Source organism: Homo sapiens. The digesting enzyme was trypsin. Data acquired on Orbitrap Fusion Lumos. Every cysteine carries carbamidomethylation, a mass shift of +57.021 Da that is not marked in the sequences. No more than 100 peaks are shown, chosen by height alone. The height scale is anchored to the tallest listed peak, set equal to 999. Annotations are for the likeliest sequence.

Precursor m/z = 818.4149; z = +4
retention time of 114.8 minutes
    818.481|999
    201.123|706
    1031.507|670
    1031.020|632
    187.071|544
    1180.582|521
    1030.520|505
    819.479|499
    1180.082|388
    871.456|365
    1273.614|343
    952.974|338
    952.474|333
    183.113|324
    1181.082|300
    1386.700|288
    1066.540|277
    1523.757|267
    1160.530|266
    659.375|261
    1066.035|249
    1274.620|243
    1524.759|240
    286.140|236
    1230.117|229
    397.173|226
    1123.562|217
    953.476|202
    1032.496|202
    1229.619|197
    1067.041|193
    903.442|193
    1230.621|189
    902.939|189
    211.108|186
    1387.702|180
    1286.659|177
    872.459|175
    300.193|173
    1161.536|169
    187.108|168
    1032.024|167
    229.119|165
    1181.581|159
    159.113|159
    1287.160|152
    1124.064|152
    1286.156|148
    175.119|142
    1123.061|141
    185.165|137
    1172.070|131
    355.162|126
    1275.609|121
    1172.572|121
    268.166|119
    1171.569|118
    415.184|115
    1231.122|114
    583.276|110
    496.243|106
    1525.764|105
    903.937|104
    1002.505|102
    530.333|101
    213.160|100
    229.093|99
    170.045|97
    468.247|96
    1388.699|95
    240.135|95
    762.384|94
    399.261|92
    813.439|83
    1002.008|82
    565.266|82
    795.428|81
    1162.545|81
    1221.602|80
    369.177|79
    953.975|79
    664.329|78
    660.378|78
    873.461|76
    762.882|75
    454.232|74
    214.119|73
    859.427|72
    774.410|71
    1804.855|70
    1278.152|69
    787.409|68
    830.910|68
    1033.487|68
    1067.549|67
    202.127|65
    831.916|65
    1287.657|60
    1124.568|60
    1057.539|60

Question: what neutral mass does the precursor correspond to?
3269.630 Da. Working: subtract the proton mass 1.00728 from the m/z, then multiply by 4.

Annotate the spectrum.
175.119 = y1 +R; 530.333 = y4 +LIE; 659.375 = y5 +E; 774.410 = y6 +D; 871.456 = y7 +P; 1160.530 = y9 +EC; 1273.614 = y10 +L; 1386.700 = y11 +L; 1523.757 = y12 +H; 762.384 = y12^2+; 830.910 = y13^2+ +H; 859.427 = y14^2+ +G; 1804.855 = y15 +S; 902.939 = y15^2+; 952.474 = y16^2+ +V; 1002.008 = y17^2+ +V; 1030.520 = y18^2+ +G; 1066.035 = y19^2+ +A; 1123.061 = y20^2+ +N; 1180.082 = y21^2+ +N; 1229.619 = y22^2+ +V; 1286.156 = y23^2+ +L; 229.119 = b2 +EV; 286.140 = b3 +G; 415.184 = b4 +E; 813.439 = b8; 1171.569 = y21-NH3^2+; 211.108 = b2-H2O; 397.173 = b4-H2O; 496.243 = b5-H2O; 583.276 = b6-H2O; 795.428 = b8-H2O; 1123.562 = b11-NH3; 201.123 = a2; 159.113 = internal VS-CO; 185.165 = internal VL-CO; 187.071 = internal GE; 187.108 = internal VS; 213.160 = internal VL; 214.119 = internal VN; 229.093 = internal NN; 300.193 = internal SVL; 399.261 = internal VSVL; 202.127 = a2 iso1; 660.378 = y5 iso1; 762.882 = y12^2+ iso1; 872.459 = y7 iso1; 873.461 = y7 iso2; 903.442 = y15^2+ iso1; 903.937 = y15^2+ iso2; 952.974 = y16^2+ iso1; 953.476 = y16^2+ iso2; 953.975 = y16^2+ iso3; 1002.505 = y17^2+ iso1; 1031.020 = y18^2+ iso1; 1066.540 = y19^2+ iso1; 1067.041 = y19^2+ iso2; 1067.549 = y19^2+ iso3; 1124.568 = b11-NH3 iso1; 1161.536 = y9 iso1; 1162.545 = y9 iso2; 1172.070 = y21-NH3^2+ iso1; 1172.572 = y21-NH3^2+ iso2; 1180.582 = y21^2+ iso1; 1181.082 = y21^2+ iso2; 1181.581 = y21^2+ iso3; 1230.117 = y22^2+ iso1; 1230.621 = y22^2+ iso2; 1231.122 = y22^2+ iso3; 1274.620 = y10 iso1; 1286.659 = y23^2+ iso1; 1287.160 = y23^2+ iso2; 1287.657 = y23^2+ iso3; 1387.702 = y11 iso1; 1388.699 = y11 iso2; 1524.759 = y12 iso1; 1525.764 = y12 iso2

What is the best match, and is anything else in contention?
EVGEVSVLVNNAGVVSGHHLLECPDELIER
Estimated confidence: confident

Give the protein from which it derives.
Retinol dehydrogenase 10 (RDH10, Q8IZV5), residues 135 to 164.